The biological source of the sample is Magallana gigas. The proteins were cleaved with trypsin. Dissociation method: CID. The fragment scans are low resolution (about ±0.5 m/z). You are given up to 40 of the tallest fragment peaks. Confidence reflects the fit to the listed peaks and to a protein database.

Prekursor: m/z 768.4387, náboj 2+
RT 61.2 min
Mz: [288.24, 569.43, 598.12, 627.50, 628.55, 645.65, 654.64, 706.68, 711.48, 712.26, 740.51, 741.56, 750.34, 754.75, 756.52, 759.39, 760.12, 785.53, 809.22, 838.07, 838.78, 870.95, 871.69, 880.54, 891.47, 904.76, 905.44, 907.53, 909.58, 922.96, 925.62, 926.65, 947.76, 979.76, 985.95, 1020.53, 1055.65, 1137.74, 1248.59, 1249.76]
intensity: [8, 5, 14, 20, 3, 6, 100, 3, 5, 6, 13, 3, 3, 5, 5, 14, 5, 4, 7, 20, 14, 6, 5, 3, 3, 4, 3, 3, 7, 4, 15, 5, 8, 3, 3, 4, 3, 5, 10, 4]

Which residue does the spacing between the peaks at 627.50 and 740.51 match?
A difference of 113.01 is observed; it matches leucine or isoleucine (L/I), residue mass 113.08.

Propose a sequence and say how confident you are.
- IDLGPDGKLPLEIR, 99%

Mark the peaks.
y2 288.24, y5 627.50, y6 740.51, y8 925.62, y10 1137.74, y10(2+) 569.43, y11(2+) 598.12, y12(2+) 654.64, b9 909.58, b12 1248.59, y8-18 907.53, b9-18 891.47, prec-18(2+) 759.39, y5 iso1 628.55, y6 iso1 741.56, y8 iso1 926.65, b12 iso1 1249.76

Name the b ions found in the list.
b9 and b12.